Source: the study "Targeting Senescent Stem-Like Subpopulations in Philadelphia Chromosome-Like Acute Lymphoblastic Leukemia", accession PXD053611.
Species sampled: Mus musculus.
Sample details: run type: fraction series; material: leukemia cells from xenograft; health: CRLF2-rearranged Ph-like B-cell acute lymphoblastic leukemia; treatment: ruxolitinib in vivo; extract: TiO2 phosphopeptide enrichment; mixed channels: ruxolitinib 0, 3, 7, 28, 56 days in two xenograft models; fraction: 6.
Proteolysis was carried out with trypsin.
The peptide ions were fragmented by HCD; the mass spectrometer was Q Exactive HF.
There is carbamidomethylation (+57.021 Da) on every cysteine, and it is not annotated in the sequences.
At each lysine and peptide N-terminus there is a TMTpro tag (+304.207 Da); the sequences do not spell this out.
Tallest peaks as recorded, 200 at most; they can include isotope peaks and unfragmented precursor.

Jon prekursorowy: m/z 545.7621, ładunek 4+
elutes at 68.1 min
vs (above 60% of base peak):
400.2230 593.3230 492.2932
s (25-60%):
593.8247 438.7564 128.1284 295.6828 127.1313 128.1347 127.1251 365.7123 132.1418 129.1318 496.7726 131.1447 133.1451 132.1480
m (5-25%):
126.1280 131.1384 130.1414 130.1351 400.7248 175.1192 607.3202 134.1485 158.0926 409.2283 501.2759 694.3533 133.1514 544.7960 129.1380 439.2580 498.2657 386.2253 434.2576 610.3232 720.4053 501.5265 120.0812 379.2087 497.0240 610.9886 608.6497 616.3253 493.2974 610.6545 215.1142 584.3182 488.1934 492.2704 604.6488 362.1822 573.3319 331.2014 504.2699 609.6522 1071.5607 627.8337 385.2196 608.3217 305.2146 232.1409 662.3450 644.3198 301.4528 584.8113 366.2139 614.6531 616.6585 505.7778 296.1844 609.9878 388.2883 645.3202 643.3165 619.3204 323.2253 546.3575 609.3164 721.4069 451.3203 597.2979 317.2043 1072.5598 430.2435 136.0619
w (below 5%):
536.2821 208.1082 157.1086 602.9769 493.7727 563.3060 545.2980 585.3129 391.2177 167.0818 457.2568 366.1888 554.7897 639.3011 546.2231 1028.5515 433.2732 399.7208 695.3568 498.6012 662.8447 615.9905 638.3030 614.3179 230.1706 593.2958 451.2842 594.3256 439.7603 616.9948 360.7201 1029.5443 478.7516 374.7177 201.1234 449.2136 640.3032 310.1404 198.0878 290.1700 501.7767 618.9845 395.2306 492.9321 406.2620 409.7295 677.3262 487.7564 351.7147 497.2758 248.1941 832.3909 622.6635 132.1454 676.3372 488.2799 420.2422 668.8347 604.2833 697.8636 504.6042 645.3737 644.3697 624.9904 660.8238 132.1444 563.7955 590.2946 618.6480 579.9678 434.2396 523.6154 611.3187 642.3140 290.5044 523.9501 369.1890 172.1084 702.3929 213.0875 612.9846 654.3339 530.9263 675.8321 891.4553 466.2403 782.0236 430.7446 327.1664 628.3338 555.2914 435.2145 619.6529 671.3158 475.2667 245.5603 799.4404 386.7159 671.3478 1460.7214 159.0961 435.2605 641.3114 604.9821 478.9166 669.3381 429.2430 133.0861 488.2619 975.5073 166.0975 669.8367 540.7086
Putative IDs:
1. ERAS(ph)S(ph)PPDRIDIFGR [near certain]
Elemental formula: C81[13C]7H145N25[15N]2O33P2
Mass error: +2.0 ppm
Explained intensity: 58%
Bond coverage: 11 of 14
Protein: Arginine and glutamate-rich protein 1 (Arglu1, Q3UL36)
Location: 71-85
Observed mass: 2179.019 Da
Residues whose order the peaks leave open: P6-D8
Ion assignments:
y10 2+ 593.3230
y4 492.2932
y10 2+ 13C 593.8247
y7 2+ 438.7564
tag reporter 128.1284
b2 2+ 295.6828
tag reporter 127.1313
tag reporter 128.1347
tag reporter 127.1251
b4-H3PO4 2+ 365.7123
tag reporter 132.1418
tag reporter 129.1318
tag reporter 131.1447
tag reporter 133.1451
tag reporter 132.1480
tag reporter 126.1280
tag reporter 131.1384
tag reporter 130.1414
tag reporter 130.1351
y1 175.1192
y5 607.3202
tag reporter 134.1485
y1-NH3 158.0926
int(PPDRID) 694.3533
tag reporter 133.1514
tag reporter 129.1380
y7 2+ 13C 439.2580
b1 434.2576
y6 720.4053
immonium F 120.0812
y3 379.2087
y4 13C 493.2974
y2-NH3 215.1142
y10-H2O 2+ 584.3182
y3-NH3 362.1822
b2-NH3 573.3319
b3 2+ 331.2014
y9-NH3 1071.5607
y11-H3PO4 2+ 627.8337
int(DRI) 385.2196
y5 13C 608.3217
whole tag 305.2146
y2 232.1409
y10-NH3 2+ 584.8113
b4-H3PO4 2+ 13C 366.2139
b2 2+ 13C 296.1844
y6 13C 721.4069
int(PDRID) 597.2979
y9-NH3 13C 1072.5598
y7-NH3 2+ 430.2435
y9-NH3 2+ 536.2821
y1-H2O 157.1086
y10-NH3 2+ 13C 585.3129
int(PPDRID) 13C 695.3568
y10 2+ 13C2 594.3256
y7 2+ 13C2 439.7603
b5-H3PO4 2+ 449.2136
int(PPD) 310.1404
a1 406.2620
y8-NH3 2+ 487.7564
tag reporter 132.1454
b3-NH3 644.3697
tag reporter 132.1444
y5-NH3 590.2946
int(PDR) 369.1890
y6-H2O 702.3929
int(PD) 213.0875
int(PPDR) 466.2403
y7-NH3 2+ 13C 430.7446
y11-H3PO4 2+ 13C 628.3338
y4-NH3 475.2667
y1-NH3 13C 159.0961
b1 13C 435.2605
y8-NH3 2+ 13C 488.2619